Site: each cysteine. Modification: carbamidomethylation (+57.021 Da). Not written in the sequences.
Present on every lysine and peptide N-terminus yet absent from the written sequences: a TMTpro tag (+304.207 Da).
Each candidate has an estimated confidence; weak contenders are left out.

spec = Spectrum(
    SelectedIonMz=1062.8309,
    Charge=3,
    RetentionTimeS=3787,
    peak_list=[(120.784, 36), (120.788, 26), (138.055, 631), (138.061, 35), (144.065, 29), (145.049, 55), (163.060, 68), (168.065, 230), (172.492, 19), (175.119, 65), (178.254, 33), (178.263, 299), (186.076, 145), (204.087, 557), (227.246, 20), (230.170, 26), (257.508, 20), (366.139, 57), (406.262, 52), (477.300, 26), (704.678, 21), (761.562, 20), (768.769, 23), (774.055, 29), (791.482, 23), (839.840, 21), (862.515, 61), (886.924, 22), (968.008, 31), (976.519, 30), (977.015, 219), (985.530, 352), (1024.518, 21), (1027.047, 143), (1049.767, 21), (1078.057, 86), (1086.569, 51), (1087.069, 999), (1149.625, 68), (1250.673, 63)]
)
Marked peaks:
- 175.119: y1
- 791.482: y6
- 862.515: y7
- 1149.625: y10
- 1250.673: y11
- 406.262: b1
- 477.300: b2
- 138.055: ox HexNAc fragment
- 144.065: ox HexNAc fragment
- 168.065: ox HexNAc-2H2O
- 186.076: ox HexNAc-H2O
- 204.087: ox HexNAc
- 366.139: ox HexHexNAc
- 985.530: Y0(2+)
- 1087.069: Y1(2+)
Peptide matches:
#1 TAN[Glycan:HexNAc2Hex5]ETSAEAYNLLLR	0.90
Molecular formula: C125[13C]7H217N23[15N]2O64 | Calculated monoisotopic mass: 3185.4670 Da | Share of listed intensity explained: 71% | From protein: Laminin subunit gamma-1 (Lamc1, P02468) | Location: 1201-1215 | Stretches of unproven order: N3-E4, S6-E8, Y10-L14

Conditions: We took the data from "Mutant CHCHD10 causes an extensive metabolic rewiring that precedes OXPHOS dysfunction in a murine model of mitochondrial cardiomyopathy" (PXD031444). The sample was sourced from Mus musculus. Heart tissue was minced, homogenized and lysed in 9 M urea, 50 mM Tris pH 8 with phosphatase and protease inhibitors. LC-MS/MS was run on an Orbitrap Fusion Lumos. Conditions of this sample: material: heart. Cleavage enzyme: trypsin. Fragmentation by HCD; spectra measured on Orbitrap Fusion Lumos.